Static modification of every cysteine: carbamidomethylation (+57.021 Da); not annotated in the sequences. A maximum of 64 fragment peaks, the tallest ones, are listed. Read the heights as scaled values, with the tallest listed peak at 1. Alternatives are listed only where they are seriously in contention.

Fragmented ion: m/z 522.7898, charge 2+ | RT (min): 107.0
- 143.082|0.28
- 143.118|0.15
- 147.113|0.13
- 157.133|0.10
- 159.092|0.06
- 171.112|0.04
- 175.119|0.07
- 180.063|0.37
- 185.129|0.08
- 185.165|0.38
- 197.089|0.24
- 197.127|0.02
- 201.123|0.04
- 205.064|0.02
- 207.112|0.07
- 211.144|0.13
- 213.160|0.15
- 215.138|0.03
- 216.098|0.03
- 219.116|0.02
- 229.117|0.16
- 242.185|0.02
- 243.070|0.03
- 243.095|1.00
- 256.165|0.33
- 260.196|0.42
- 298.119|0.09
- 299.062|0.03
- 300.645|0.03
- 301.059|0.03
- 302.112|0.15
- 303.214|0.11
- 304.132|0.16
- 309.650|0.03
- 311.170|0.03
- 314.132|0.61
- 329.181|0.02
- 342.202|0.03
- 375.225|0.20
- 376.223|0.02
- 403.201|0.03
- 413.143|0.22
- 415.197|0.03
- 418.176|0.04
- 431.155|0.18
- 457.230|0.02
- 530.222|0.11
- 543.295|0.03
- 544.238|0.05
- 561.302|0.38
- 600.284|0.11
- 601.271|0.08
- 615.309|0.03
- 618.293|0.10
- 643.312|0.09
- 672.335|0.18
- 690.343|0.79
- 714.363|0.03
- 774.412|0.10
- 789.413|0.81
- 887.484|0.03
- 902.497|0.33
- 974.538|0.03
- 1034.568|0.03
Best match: AALVEWDLK (99%)
PTMs: none | Chemical formula: C49H77N11O14 | Monoisotopic mass: 1043.5651 Da | Precursor mass error: -0.1 ppm | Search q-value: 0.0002 | From protein: Dipeptidyl anminopeptidase (Bd2519, Q6MK90) | Protein positions: 257-265 | Organism: Bdellovibrio bacteriovorus | Precursor neutral mass: 1043.565 Da | Residues whose order the peaks leave open: none
Interpreted peaks: {"b2+": 143.082, "y1+": 147.113, "int(AL-CO)": 157.133, "imm. W": 159.092, "int(AL)": 185.129, "int(LV-CO)": 185.165, "int(VE-CO)": 201.123, "int(LV)": 213.160, "int(VE)": 229.117, "y2-H2O+": 242.185, "b3+": 256.165, "y2+": 260.196, "int(WD)": 302.112, "int(LVE)": 342.202, "y3+": 375.225, "int(EWD-H2O)": 413.143, "int(VEW)": 415.197, "int(EWD)": 431.155, "int(VEWD)": 530.222, "y4-H2O+": 543.295, "int(EWDL)": 544.238, "y4+": 561.302, "y5-H2O+": 672.335, "y5+": 690.343, "y6+": 789.413, "y7+": 902.497}

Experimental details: The protease here was trypsin. Precursor fragmentation: HCD.